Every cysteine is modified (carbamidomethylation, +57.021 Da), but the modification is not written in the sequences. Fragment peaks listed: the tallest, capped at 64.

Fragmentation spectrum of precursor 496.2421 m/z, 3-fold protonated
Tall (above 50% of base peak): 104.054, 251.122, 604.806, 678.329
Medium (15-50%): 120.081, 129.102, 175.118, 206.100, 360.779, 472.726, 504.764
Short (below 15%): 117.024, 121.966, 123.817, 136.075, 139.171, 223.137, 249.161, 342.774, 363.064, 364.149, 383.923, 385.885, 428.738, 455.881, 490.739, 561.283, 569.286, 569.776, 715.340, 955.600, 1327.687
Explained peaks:
104.054: immonium M
120.081: immonium F
136.075: immonium Y
175.118: y1
223.137: y3(2+)
251.122: a2
364.149: internal AEY
504.764: y8(2+)
569.286: y9(2+)
604.806: y10(2+)
678.329: y11(2+)
715.340: y6-NH3
Top candidate: MFAEYLASENRR
Assignment confidence: 0.99
PTMs: none; Calculated mass: 1485.7034 Da; Precursor error: +0.7 ppm; Share of listed intensity explained: 64%; Bond coverage: 6 of 11; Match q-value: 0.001

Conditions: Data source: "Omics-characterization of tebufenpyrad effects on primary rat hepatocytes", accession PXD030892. Species of origin: Rattus norvegicus. Experimental condition: treatment: vehicle (DMSO); dose: 0 µM (1% DMSO); time: 24 h. For digestion, trypsin was used. MS used: Q Exactive.